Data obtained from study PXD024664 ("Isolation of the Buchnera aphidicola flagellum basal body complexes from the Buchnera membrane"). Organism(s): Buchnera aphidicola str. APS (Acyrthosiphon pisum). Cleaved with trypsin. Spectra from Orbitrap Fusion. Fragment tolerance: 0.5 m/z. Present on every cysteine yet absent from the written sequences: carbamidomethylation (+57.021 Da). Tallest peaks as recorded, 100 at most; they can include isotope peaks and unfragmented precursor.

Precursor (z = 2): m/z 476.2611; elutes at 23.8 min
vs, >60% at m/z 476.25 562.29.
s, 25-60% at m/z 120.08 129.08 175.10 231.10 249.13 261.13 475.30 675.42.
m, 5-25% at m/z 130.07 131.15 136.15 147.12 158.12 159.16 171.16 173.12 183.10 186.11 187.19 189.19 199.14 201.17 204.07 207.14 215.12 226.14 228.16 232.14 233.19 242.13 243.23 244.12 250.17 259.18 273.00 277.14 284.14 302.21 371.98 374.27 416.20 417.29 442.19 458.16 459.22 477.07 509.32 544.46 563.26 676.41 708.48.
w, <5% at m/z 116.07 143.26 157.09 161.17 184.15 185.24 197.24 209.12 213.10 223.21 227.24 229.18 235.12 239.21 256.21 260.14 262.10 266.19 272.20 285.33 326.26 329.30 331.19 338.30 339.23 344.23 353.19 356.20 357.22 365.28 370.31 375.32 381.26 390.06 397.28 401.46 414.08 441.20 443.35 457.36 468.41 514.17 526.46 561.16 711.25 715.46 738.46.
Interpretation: EFISTLNK (firm, 99%)
Modifications: none | Monoisotopic mass: 950.5073 Da | Intensity explained: 38% | Bond coverage: 5 of 7 | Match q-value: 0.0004 | Protein: Ketol-acid reductoisomerase (NADP(+)) (ilvC, P57655) | Observed mass: 950.508 Da | Order not fixed by the main ion series: E1-F2, S4-T5
Ion assignments:
  120.08 imm F
  129.08 y1-H2O
  147.12 y1
  243.23 y2-H2O
  244.12 y2-NH3
  249.13 a2
  259.18 b2-H2O
  261.13 y2
  277.14 b2
  356.20 y3-H2O
  357.22 y3-NH3
  374.27 y3
  375.32 y3 isotope
  562.29 y5
  563.26 y5 isotope
  675.42 y6
  676.41 y6 isotope